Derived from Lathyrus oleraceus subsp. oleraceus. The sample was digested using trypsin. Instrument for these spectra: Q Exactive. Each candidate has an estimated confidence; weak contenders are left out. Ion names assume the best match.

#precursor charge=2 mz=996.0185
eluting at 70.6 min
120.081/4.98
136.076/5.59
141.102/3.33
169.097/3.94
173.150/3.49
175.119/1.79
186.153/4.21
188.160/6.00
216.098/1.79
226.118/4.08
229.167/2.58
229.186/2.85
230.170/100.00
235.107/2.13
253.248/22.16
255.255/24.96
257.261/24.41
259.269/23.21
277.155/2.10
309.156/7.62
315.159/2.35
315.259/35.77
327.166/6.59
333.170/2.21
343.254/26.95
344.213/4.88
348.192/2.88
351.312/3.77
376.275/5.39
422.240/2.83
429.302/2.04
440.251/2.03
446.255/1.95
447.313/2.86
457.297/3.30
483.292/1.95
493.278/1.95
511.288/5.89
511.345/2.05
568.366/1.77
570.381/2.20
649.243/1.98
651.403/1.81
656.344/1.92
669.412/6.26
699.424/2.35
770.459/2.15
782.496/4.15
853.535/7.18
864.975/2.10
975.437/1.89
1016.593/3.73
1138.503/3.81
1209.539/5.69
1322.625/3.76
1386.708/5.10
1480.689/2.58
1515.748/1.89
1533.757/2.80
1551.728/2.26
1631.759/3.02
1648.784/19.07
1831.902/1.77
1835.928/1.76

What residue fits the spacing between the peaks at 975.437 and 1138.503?
With a residue mass of 163.063, tyrosine (Y) matches the gap of 163.066.

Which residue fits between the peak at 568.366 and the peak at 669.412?
They sit 101.046 apart, and that matches threonine (T) (residue mass 101.048).

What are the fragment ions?
230.170 → tag ion
315.259 → a1
343.254 → b1
1648.784 → y15
853.535 → b7
327.166 → internal-PAGT
669.412 → b5
511.288 → internal-PAGTIA
1209.539 → y10
136.076 → imm. Y
782.496 → b6
226.118 → internal-PAG
1138.503 → y9
1322.625 → y11
1016.593 → b8
1631.759 → y15-NH3
348.192 → internal-IAY
1480.689 → y13
1551.728 → y14
864.975 → b14++
511.345 → b3
440.251 → internal-PAGTI
649.243 → y5
975.437 → y8
651.403 → b5-H2O
568.366 → b4

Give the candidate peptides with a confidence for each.
(+229.16)-LPAGTIAYLVNRDDED (very high)

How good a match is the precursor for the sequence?
Computed m/z 996.0178, giving +0.7 ppm error.